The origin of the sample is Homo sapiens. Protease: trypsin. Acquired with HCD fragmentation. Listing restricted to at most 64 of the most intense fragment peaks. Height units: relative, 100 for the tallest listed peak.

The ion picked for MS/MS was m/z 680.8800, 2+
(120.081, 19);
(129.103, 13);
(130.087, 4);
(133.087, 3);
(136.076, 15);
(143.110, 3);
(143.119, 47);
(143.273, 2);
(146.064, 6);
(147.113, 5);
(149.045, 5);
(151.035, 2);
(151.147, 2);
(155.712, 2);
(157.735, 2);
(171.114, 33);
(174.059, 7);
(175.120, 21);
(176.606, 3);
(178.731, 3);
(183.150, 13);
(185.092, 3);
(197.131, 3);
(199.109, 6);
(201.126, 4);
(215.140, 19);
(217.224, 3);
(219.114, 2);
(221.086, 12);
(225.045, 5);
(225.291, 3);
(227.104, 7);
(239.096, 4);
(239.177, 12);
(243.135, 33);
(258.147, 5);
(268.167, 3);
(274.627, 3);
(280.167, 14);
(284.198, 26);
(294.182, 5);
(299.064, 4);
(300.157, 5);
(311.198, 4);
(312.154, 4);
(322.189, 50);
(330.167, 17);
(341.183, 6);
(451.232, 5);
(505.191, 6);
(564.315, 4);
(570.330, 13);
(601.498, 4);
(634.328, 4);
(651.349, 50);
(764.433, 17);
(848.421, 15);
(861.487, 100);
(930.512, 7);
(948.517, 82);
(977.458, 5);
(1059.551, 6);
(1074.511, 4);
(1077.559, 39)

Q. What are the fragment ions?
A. 175.120 [y1]; 322.189 [y2]; 451.232 [y3]; 564.315 [y4]; 651.349 [y5]; 764.433 [y6]; 861.487 [y7]; 948.517 [y8]; 1077.559 [y9]; 171.114 [b2]; 284.198 [b3]; 634.328 [y5-NH3]; 930.512 [y8-H2O]; 1059.551 [y9-H2O]; 143.119 [a2]; 185.092 [int(SP)]; 201.126 [int(IS)]; 215.140 [int(LE-CO)]; 243.135 [int(LE)]; 312.154 [int(LES-H2O)]; 330.167 [int(LES)]; 120.081 [imm. F]

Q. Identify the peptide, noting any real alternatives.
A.
1. GILESPISLEFR: 99%

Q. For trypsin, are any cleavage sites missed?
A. No.

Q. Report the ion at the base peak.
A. The ion y7 accounts for m/z 861.487: the last 7 residues (PISLEFR), charge 1+.

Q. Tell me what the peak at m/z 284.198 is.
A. The peak at m/z 284.198 is assigned to b3, which represents the first 3 residues (GIL), charge 1+.